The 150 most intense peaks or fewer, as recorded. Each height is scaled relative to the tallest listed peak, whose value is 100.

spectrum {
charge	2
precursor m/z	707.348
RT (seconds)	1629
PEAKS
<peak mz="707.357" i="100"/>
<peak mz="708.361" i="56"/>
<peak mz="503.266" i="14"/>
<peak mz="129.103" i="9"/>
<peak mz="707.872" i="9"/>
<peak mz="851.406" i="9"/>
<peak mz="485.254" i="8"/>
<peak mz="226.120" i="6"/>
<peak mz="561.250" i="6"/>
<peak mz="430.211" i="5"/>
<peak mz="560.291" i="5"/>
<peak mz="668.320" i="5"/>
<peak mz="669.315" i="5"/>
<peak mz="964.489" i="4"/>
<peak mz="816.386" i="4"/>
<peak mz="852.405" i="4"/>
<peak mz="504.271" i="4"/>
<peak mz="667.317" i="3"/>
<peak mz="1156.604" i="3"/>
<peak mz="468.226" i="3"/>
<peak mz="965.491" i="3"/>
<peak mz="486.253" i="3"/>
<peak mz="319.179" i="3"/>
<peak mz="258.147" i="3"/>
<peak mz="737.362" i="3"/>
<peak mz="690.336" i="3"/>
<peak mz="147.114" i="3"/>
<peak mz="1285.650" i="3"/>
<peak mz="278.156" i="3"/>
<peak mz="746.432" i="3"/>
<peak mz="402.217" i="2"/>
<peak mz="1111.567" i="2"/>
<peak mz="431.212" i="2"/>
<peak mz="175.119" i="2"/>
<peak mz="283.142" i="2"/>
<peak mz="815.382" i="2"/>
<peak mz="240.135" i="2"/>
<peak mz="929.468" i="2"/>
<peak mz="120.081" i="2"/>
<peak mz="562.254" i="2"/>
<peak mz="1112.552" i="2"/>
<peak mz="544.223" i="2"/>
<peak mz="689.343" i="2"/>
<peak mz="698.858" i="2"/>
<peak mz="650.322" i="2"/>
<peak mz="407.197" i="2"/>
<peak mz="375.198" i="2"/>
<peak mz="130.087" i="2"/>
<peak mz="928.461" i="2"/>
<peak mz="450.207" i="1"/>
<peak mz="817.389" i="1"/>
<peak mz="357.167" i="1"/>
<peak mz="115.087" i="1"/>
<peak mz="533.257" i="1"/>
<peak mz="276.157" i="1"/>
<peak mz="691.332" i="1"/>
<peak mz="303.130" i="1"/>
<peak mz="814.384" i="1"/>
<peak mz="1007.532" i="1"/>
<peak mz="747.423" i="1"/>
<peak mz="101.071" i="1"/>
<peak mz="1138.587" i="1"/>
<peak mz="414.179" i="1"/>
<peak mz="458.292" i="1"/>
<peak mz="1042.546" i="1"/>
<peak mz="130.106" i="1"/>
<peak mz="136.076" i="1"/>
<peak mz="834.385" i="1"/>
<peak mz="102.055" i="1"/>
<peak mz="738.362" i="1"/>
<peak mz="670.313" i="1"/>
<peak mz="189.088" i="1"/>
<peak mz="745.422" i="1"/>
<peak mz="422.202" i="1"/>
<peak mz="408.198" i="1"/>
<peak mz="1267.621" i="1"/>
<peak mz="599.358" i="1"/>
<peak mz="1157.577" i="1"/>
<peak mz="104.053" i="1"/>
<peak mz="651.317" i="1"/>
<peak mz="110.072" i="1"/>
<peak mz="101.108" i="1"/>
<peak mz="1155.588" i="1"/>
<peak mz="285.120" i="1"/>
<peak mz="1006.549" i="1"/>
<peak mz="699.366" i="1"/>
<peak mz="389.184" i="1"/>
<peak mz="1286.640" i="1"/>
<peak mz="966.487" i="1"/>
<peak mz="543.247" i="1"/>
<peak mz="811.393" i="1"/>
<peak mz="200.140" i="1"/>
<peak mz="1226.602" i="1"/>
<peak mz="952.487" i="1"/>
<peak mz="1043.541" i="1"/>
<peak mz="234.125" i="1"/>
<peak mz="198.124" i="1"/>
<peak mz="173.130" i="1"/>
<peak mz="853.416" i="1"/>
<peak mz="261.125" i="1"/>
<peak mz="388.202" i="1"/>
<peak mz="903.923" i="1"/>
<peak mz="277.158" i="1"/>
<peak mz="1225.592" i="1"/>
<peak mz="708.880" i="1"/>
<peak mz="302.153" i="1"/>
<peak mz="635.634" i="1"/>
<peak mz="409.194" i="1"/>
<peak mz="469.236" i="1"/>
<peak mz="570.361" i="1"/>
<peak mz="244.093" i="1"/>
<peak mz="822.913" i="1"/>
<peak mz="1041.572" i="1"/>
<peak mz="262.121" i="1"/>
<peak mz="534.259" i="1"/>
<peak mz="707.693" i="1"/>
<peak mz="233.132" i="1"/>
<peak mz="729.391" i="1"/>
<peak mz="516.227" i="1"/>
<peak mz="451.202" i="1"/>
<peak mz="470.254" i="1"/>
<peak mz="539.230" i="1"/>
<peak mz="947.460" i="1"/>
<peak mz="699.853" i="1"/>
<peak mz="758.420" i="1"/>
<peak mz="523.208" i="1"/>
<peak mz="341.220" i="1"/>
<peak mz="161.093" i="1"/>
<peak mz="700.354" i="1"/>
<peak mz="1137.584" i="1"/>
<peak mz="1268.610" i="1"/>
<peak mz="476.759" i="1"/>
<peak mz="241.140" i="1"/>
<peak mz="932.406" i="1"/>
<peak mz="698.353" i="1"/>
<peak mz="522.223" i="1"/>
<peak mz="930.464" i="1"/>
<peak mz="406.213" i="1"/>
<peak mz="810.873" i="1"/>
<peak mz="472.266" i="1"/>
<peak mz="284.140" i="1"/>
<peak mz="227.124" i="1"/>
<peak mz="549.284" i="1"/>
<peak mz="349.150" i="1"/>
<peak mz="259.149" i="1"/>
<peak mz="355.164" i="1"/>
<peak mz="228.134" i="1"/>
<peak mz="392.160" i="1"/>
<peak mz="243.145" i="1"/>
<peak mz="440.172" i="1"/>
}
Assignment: TSNFLNSFQAER - secure
Modified residues: none
Explained intensity: 18%
Bond coverage: 9 of 11
Residues whose order the peaks leave open: T1-S2, A10-E11
Ions assigned: 503.266 is y4, 851.406 is y7, 485.254 is y4-H2O, 964.489 is y8, 852.405 is y7 13C, 504.271 is y4 13C, 965.491 is y8 13C, 486.253 is y4-H2O 13C, 737.362 is y6, 1111.567 is y9, 175.119 is y1, 120.081 is imm. F, 650.322 is y5, 375.198 is y3, 450.207 is b4, 303.130 is b3, 101.071 is imm. Q, 834.385 is y7-NH3, 102.055 is imm. E, 738.362 is y6 13C, 189.088 is b2, 285.120 is b3-H2O, 966.487 is y8 13C2, 1226.602 is y10 13C, 1225.592 is y10, 947.460 is y8-NH3, 161.093 is a2, 698.353 is precursor-H2O(2+), 349.150 is int. SNF

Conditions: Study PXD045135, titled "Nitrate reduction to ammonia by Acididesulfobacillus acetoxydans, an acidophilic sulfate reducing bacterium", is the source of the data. The sample derives from Acididesulfobacillus acetoxydans. Recorded for this sample: strain: DSM 29876; material: cells; medium: anoxic basal medium with glycerol and yeast extract; time: mid-exponential phase; treatment: nitrate as electron acceptor (20 mM nitrate). Digestion was done with trypsin. Acquisition: HCD on Orbitrap Exploris 480.